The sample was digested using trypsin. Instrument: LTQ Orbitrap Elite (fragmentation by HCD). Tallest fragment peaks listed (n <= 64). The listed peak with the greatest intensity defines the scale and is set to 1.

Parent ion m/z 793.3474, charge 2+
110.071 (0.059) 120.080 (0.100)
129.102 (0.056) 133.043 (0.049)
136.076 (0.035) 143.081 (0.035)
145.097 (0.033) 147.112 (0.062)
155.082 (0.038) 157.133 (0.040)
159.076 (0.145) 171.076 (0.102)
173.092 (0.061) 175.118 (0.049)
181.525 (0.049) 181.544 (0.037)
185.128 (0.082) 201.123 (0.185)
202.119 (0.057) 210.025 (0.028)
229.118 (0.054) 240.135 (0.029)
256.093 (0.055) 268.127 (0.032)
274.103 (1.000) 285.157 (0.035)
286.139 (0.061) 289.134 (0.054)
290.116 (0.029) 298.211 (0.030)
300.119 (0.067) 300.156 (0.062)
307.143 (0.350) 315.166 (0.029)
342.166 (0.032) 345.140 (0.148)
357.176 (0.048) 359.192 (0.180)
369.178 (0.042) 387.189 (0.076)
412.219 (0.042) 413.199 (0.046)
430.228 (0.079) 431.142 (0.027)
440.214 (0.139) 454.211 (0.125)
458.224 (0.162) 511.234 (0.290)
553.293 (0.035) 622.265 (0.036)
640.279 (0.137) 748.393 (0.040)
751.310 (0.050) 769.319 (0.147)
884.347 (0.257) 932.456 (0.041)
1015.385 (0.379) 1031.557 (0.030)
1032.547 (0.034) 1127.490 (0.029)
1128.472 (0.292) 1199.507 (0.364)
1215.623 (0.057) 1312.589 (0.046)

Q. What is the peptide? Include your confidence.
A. TGDIALMDEQ[Deamidated]GFC[Carbamidomethyl]K
Confidence in the match: high, 99%

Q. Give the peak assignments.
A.
120.080 imm F
129.102 y1-H2O
133.043 imm C(cam)
147.112 y1
157.133 internal-IA-CO
159.076 b2
185.128 internal-IA
201.123 internal-DI-CO
229.118 internal-DI
256.093 b3-H2O
274.103 b3
286.139 internal-GDI
289.134 y2-H2O
290.116 y2-NH3
298.211 internal-IAL
300.156 internal-DIA
307.143 y2
357.176 internal-GDIA
359.192 a4
369.178 b4-H2O
387.189 b4
430.228 a5
431.142 internal-DEQ[Deamidated]G
440.214 b5-H2O
454.211 y3
458.224 b5
511.234 y4
553.293 b6-H2O
640.279 y5
751.310 y6-H2O
769.319 y6
884.347 y7
1015.385 y8
1128.472 y9
1199.507 y10
1312.589 y11

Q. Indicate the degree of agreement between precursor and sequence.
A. Calculation gives m/z 793.3473, hence an error of +0.2 ppm.

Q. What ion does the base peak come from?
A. mz=274.103; ion=b3; description=the first 3 residues (TGD), charge 1+